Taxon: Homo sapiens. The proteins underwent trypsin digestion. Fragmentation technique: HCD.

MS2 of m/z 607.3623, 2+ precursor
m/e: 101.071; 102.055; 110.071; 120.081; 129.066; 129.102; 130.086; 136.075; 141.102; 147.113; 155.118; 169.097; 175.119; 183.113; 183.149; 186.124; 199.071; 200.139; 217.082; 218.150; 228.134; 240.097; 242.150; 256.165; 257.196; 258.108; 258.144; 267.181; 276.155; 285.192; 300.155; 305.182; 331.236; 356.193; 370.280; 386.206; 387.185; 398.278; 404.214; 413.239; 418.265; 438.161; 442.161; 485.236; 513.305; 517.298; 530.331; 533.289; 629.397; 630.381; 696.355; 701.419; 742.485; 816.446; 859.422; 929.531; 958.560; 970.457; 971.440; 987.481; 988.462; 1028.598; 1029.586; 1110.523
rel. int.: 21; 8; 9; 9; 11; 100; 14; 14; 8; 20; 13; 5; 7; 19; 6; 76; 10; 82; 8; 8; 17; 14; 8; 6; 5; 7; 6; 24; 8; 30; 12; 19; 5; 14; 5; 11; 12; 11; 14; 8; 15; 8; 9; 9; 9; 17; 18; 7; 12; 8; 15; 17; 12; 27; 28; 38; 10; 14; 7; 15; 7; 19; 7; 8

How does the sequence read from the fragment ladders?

Precursor: m/z 607.3623; charge: 2+; neutral mass: 1212.710 Da.

y-ion series, C-terminus onward, starting at 19.018 (water plus a proton):
y1 147.113: +128.095 = K
y2 276.155: +129.042 = E
y3 404.214: +128.059 = Q
y4 517.298: +113.084 = L/I
y5 630.381: +113.083 = L/I
y6 701.419: +71.038 = A
y7 816.446: +115.027 = D
y8 929.531: +113.085 = L/I
y9 1028.598: +99.067 = V
MH+ - last y ion: 185.12 = a gap, perhaps G + K

b series read N-terminus first; origin at a proton (1.007):
b2 186.124: +185.117 = a gap, perhaps G + K
b3 285.192: +99.068 = V
b4 398.278: +113.086 = L/I
b5 513.305: +115.027 = D

What the steps support is (185.117 Da)VLDALLQEK; they leave the rest open. L is written for L/I.

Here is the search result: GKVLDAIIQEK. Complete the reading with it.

GK accounts for the 185.117 gap (calc. 185.116).
The peptide's calculated mass is 1212.708 Da.

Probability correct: 99%
Fragment annotation:
101.071  immonium Q
102.055  immonium E
129.102  y1-H2O
130.086  y1-NH3
147.113  y1
169.097  b2-NH3
186.124  b2
257.196  a3
258.144  y2-H2O
267.181  b3-H2O
276.155  y2
285.192  b3
300.155  internal LDA
370.280  a4
386.206  y3-H2O
387.185  y3-NH3
398.278  b4
404.214  y3
413.239  internal LDAI
513.305  b5
517.298  y4
630.381  y5
701.419  y6
816.446  y7
929.531  y8
1028.598  y9